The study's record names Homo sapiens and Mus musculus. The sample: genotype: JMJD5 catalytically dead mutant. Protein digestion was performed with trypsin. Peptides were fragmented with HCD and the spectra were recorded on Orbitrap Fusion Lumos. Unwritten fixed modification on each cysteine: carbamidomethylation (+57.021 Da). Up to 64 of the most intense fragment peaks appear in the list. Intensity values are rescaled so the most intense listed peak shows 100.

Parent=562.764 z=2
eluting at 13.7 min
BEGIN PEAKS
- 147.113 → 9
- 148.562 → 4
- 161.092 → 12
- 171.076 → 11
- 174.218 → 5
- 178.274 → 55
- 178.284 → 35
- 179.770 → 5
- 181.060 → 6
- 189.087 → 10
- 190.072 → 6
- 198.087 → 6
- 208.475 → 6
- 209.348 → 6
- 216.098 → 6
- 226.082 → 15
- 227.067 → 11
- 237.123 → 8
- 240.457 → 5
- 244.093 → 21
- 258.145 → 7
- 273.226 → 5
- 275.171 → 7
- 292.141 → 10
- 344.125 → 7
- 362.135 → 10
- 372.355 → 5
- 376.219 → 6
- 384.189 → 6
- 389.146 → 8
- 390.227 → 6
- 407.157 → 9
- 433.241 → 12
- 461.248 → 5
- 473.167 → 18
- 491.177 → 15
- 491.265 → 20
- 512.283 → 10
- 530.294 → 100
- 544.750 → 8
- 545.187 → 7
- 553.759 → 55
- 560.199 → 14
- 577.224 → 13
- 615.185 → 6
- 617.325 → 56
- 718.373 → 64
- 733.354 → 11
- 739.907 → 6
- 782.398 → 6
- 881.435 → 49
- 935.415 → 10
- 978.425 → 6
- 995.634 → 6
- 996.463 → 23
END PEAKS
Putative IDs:
- QDYTSPGTQK, 99%
Calculated mass: 1123.5146 Da | Share of listed intensity explained: 64% | Bond coverage: 9 of 9 | Order not fixed by the main ion series: none
Labelled peaks:
BEGIN PEAKS
- 147.113 → 9 y1
- 148.562 → 4 n/a
- 161.092 → 12 int(TS-CO)
- 171.076 → 11 int(TS-H2O)
- 174.218 → 5 n/a
- 178.274 → 55 n/a
- 178.284 → 35 n/a
- 179.770 → 5 n/a
- 181.060 → 6 n/a
- 189.087 → 10 int(TS)
- 190.072 → 6 n/a
- 198.087 → 6 n/a
- 208.475 → 6 n/a
- 209.348 → 6 n/a
- 216.098 → 6 a2
- 226.082 → 15 b2-H2O
- 227.067 → 11 b2-NH3
- 237.123 → 8 n/a
- 240.457 → 5 n/a
- 244.093 → 21 b2
- 258.145 → 7 y2-NH3
- 273.226 → 5 n/a
- 275.171 → 7 y2
- 292.141 → 10 n/a
- 344.125 → 7 n/a
- 362.135 → 10 n/a
- 372.355 → 5 n/a
- 376.219 → 6 y3
- 384.189 → 6 int(PGTQ)
- 389.146 → 8 b3-H2O
- 390.227 → 6 n/a
- 407.157 → 9 b3
- 433.241 → 12 y4
- 461.248 → 5 n/a
- 473.167 → 18 n/a
- 491.177 → 15 b4-NH3
- 491.265 → 20 n/a
- 512.283 → 10 y5-H2O
- 530.294 → 100 y5
- 544.750 → 8 n/a
- 545.187 → 7 n/a
- 553.759 → 55 prec-H2O++
- 560.199 → 14 n/a
- 577.224 → 13 b5-H2O
- 615.185 → 6 n/a
- 617.325 → 56 y6
- 718.373 → 64 y7
- 733.354 → 11 n/a
- 739.907 → 6 n/a
- 782.398 → 6 n/a
- 881.435 → 49 y8
- 935.415 → 10 n/a
- 978.425 → 6 b9
- 995.634 → 6 n/a
- 996.463 → 23 y9
END PEAKS